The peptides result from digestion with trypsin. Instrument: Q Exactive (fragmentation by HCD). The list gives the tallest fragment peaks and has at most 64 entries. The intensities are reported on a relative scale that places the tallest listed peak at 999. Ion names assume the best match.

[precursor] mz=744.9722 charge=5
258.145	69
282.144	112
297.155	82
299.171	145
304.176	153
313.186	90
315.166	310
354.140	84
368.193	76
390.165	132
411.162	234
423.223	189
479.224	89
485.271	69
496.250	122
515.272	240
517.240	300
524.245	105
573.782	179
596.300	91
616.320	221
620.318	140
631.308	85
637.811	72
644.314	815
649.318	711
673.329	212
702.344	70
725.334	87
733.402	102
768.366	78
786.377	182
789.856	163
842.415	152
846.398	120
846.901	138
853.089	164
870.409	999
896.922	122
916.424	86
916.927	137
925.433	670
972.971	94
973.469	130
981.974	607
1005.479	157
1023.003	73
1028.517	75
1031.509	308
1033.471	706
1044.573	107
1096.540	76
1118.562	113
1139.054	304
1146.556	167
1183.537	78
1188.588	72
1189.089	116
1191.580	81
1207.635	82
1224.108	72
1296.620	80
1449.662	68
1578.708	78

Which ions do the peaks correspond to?
258.145 -> y2-H2O | 297.155 -> internal VSQ-H2O | 299.171 -> internal QAV | 304.176 -> b2 | 313.186 -> internal IQA | 315.166 -> internal VSQ | 390.165 -> internal PEY | 423.223 -> y3 | 515.272 -> b4 | 517.240 -> b8++ | 573.782 -> b9++ | 616.320 -> a5 | 631.308 -> y5-H2O | 637.811 -> b10++ | 644.314 -> b5 | 649.318 -> y5 | 673.329 -> b11++ | 702.344 -> internal PEYIQA | 725.334 -> y11++ | 768.366 -> y6-H2O | 786.377 -> y6 | 789.856 -> y12++ | 842.415 -> a7 | 846.398 -> y13++ | 846.901 -> y13++ isotope | 870.409 -> b7 | 896.922 -> y14++ | 916.424 -> y15-H2O++ | 916.927 -> y15-NH3++ | 925.433 -> y15++ | 972.971 -> y16-H2O++ | 973.469 -> y16-NH3++ | 981.974 -> y16++ | 1005.479 -> a8 | 1023.003 -> y17-NH3++ | 1028.517 -> y8 | 1031.509 -> y17++ | 1033.471 -> b8 | 1118.562 -> a9 | 1139.054 -> y19++ | 1146.556 -> b9 | 1188.588 -> y20++ | 1189.089 -> y20++ isotope | 1191.580 -> y9 | 1224.108 -> y21++ | 1449.662 -> y11 | 1578.708 -> y12

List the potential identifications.
RFPNEPEYIQAVSQVLGTIEEEYNKHPEFEK [confident, 99%]

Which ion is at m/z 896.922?
At m/z 896.922 the ion is y14++, which denotes the last 14 residues (TIEEEYNKHPEFEK), charge 2+.

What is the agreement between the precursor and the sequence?
The calculated value is m/z 744.9694, and the resulting error is +3.7 ppm.

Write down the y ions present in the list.
y3, y5, y6, y8, y9, y11, y12, y13, y14, y15, y16, y17, y19, y20 and y21.

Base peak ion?
The signal at m/z 870.409 corresponds to b7, namely the first 7 residues (RFPNEPE), charge 1+.